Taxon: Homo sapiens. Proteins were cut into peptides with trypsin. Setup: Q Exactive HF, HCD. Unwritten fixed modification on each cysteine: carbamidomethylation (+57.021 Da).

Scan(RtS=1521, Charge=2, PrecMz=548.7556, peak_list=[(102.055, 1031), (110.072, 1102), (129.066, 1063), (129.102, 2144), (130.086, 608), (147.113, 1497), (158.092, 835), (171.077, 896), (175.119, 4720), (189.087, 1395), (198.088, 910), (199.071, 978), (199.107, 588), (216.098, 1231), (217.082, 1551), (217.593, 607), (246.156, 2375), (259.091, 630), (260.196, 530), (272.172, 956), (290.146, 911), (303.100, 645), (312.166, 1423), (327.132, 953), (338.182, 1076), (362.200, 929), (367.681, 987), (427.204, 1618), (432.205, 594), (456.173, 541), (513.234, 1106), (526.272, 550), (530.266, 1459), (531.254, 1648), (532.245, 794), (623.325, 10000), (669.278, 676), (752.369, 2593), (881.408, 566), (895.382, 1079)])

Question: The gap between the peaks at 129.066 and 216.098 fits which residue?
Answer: With a residue mass of 87.032, serine (S) matches the gap of 87.032.

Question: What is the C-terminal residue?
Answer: R (arginine).

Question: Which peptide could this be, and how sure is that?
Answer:
1) AGSEEPVHDR (0.99)

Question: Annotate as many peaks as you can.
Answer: Imm-E 102.055 | Imm-H 110.072 | b2+ 129.066 | y1-NH3+ 158.092 | y1+ 175.119 | internal-SE-CO 189.087 | b3-H2O+ 198.088 | internal-SE-H2O 199.071 | b3+ 216.098 | internal-SE 217.082 | internal-EE 259.091 | y2+ 290.146 | y5++ 312.166 | b4-H2O+ 327.132 | y6-H2O++ 367.681 | y3+ 427.204 | y7-H2O++ 432.205 | b5-H2O+ 456.173 | y9++ 513.234 | y4+ 526.272 | y5+ 623.325 | y6+ 752.369 | y7+ 881.408

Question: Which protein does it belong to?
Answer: Opalin (OPALIN, Q96PE5), residues 109 to 118.

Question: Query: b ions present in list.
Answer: b2 and b3.